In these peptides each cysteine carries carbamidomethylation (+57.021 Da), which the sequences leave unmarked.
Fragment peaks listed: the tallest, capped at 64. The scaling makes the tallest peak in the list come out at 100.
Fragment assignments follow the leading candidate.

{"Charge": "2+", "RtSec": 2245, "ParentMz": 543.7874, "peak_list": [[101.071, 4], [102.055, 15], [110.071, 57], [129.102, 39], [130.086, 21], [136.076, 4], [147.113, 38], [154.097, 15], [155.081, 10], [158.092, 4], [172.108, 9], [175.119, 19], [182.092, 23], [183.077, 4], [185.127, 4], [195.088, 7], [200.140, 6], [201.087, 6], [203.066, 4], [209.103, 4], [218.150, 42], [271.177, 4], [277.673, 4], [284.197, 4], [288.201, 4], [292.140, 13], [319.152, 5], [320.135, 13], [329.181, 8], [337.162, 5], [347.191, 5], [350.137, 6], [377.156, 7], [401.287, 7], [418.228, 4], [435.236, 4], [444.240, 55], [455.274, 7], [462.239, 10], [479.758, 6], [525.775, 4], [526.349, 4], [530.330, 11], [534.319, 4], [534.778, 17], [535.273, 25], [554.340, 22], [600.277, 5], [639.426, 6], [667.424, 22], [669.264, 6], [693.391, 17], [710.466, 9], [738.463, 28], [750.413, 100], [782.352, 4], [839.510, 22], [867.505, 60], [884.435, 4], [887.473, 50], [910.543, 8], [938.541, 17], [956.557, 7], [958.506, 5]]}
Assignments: 175.119 (y1); 288.201 (y2); 401.287 (y3); 530.330 (y4); 693.391 (y5); 750.413 (y6); 887.473 (y7); 444.240 (y7 2+); 958.506 (y8); 479.758 (y8 2+); 337.162 (b3); 158.092 (y1-NH3); 271.177 (y2-NH3); 435.236 (y7-H2O 2+); 182.092 (b2-H2O); 183.077 (b2-NH3); 319.152 (b3-H2O); 320.135 (b3-NH3); 377.156 (b4-NH3); 669.264 (b6-NH3); 782.352 (b7-NH3); 101.071 (a1); 172.108 (a2); 534.778 (prec-H2O 2+); 535.273 (prec-NH3 2+); 195.088 (int HG); 209.103 (int AH); 350.137 (int GYE); 102.055 (imm. E); 110.071 (imm. H); 136.076 (imm. Y)
ID: QAHGYEIIR (prob. 0.99)
Modified residues: none
Theoretical neutral mass: 1085.5618 Da
Cleavages seen: 8 of 8
Measured neutral mass: 1085.560 Da
Residues the ladder does not order: none

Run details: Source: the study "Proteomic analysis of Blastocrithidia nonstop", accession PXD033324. Recorded for this sample: organism: Blastocrithidia nonstop; strain: p57; material: cells; extract: tryptic peptides (FASP). Peptides were produced with trypsin as the protease. The measurements used LTQ Orbitrap Elite as the mass spectrometer and HCD for fragmentation.